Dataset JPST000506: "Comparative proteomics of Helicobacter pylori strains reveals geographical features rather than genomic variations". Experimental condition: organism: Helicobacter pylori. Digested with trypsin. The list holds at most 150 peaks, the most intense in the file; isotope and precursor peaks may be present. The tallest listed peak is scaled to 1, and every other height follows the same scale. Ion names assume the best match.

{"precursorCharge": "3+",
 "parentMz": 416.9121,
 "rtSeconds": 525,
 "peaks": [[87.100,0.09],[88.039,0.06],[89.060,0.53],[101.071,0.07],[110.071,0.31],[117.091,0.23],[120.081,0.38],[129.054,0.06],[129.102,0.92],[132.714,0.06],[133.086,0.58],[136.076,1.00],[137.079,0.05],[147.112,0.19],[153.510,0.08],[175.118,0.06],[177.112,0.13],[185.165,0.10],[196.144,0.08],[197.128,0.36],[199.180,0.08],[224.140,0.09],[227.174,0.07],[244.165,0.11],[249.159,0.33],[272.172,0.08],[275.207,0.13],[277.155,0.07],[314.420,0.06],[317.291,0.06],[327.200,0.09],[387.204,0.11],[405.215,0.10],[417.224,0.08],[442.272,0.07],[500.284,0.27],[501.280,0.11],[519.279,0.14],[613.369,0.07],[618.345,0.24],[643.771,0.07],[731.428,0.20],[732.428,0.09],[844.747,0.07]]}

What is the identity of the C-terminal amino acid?
Lysine, i.e. K.

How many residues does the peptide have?
Residue count: 10.

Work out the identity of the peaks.
147.112: y1
275.207: y2
519.279: y4
618.345: y5
731.428: y6
405.215: b3
129.102: y1-H2O
224.140: b2-H2O
387.204: b3-H2O
500.284: b4-H2O
613.369: b5-H2O
101.071: a1
88.039: immonium D
136.076: immonium Y
137.079: immonium Y 13C
732.428: y6 13C

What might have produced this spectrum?
QLYILVEDKK
Confidence: 99%

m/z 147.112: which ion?
The peak at m/z 147.112 is assigned to y1, which represents the last residue (K), charge 1+.